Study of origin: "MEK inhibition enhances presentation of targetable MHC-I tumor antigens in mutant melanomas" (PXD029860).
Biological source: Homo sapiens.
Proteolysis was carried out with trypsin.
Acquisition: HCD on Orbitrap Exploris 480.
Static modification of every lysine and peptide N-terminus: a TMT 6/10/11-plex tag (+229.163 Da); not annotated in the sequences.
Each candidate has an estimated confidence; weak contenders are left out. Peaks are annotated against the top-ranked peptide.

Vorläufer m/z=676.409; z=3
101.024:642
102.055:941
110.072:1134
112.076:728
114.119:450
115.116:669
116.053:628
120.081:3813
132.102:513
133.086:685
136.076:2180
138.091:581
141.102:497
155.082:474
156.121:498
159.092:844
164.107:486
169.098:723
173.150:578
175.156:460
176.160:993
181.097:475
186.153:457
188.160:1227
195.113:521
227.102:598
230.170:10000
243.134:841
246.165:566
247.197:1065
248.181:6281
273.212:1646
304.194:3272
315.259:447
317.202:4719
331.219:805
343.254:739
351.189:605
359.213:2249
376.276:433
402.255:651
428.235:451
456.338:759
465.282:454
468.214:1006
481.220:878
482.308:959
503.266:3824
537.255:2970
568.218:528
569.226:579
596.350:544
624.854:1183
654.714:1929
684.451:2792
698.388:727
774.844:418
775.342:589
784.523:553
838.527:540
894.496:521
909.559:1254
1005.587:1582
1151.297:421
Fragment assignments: 230.170 (cleaved tag) | 315.259 (a1+) | 343.254 (b1+) | 456.338 (b2+) | 465.282 (y4-NH3+) | 482.308 (y4+) | 596.350 (y5+) | 684.451 (b4+) | 838.527 (b6+) | 909.559 (b7+) | 1005.587 (y9+)
Best hit: ILLDPGALPALQNPPIR (90%)
Modified residues: only the fixed ones; Elemental formula: C91[13C]4H160N23[15N]O24; Monoisotopic mass: 2026.2142 Da; Explained intensity: 25%; Bond coverage: 8 of 16; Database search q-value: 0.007; Organism: Homo sapiens; Measured neutral mass: 2026.205 Da